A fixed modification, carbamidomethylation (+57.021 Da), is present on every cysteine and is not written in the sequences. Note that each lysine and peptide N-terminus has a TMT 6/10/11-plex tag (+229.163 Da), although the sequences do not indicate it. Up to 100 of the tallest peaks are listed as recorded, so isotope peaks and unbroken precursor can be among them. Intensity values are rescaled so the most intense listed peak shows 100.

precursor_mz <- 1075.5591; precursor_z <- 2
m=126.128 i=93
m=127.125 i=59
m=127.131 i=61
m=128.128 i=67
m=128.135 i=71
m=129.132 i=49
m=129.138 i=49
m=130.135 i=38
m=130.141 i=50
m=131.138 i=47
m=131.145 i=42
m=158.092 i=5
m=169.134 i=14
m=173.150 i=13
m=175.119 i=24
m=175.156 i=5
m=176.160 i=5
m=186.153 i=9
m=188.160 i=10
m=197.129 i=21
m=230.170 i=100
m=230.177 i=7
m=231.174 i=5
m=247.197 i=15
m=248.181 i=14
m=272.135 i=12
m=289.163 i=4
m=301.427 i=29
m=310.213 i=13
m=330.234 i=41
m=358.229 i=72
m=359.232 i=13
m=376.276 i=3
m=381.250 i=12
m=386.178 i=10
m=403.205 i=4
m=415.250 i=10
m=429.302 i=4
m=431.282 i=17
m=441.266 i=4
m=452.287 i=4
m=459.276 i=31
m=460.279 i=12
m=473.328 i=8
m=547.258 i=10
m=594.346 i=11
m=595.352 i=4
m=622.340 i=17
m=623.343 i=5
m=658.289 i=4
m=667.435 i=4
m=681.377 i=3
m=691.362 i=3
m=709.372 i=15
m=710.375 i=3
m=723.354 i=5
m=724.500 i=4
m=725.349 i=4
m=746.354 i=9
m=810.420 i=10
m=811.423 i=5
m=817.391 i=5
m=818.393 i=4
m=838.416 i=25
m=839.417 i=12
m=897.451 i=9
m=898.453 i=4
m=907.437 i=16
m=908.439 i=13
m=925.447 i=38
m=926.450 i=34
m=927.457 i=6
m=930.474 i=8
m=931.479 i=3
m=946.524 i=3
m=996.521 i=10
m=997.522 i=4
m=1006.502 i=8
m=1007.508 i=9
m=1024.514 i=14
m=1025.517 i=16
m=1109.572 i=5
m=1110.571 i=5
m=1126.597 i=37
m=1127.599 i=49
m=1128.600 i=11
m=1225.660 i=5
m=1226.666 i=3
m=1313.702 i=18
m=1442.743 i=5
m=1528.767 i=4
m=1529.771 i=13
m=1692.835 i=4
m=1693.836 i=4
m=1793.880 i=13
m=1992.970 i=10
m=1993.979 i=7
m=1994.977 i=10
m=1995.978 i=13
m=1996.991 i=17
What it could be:
#1 QTYSESVPVIAAQGSNNR: 99%
Modified residues: only the fixed ones
Elemental formula: C88[13C]4H149N26[15N]O32
Monoisotopic mass: 2149.0966 Da
Cleavages seen: 14 of 17
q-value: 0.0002
Organism: Mus musculus
Measured neutral mass: 2149.104 Da
Order not shown by the fragments: P8-V9, A12-Q13, G14-S15
Fragment annotation: y1 (175.119), y2 (289.163), y3 (403.205), y5 (547.258), y7 (746.354), y8 (817.391), y9 (930.474), y11 (1126.597), y12 (1225.660), y15 (1528.767), b1 (358.229), b2 (459.276), b3 (622.340), b4 (709.372), b5 (838.416), b6 (925.447), b7 (1024.514), y1-NH3 (158.092), y2-NH3 (272.135), y3-NH3 (386.178), y6-NH3 (658.289), y11-NH3 (1109.572), b2-H2O (441.266), b4-H2O (691.362), b6-H2O (907.437), b7-H2O (1006.502), a1 (330.234), a2 (431.282), a3 (594.346), a4 (681.377), a5 (810.420), a6 (897.451), a7 (996.521), int. VP-CO (169.134), int. VP (197.129), int. PVI (310.213), int. PVIA (381.250), int. PVIAA (452.287), cleaved tag (230.170), reporter ion (126.128), reporter ion (127.125), reporter ion (127.131), reporter ion (128.128), reporter ion (128.135), reporter ion (129.132), reporter ion (129.138), reporter ion (130.135), reporter ion (130.141), reporter ion (131.138), reporter ion (131.145), cleaved tag isotope (231.174), b1 isotope (359.232), b2 isotope (460.279), a3 isotope (595.352), b3 isotope (623.343), b4 isotope (710.375), a5 isotope (811.423), y8 isotope (818.393), b5 isotope (839.417), a6 isotope (898.453), b6-H2O isotope (908.439), b6 isotope (926.450), b6 2nd isotope (927.457), y9 isotope (931.479), a7 isotope (997.522), b7-H2O isotope (1007.508), b7 isotope (1025.517), y11-NH3 isotope (1110.571), y11 isotope (1127.599), y11 2nd isotope (1128.600), y12 isotope (1226.666)

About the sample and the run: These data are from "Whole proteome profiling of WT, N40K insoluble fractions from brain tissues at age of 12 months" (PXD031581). Origin (species): Mus musculus. Recorded for this sample: run type: fraction series; material: hippocampus; time: 12 months of age; extract: RIPA-insoluble fraction (8 M urea, 2% SDS); tmt mix: wild type and N40K transgenic; fraction: 36. The digestion used trypsin. The instrument in this experiment was Q Exactive HF; ions were fragmented by HCD.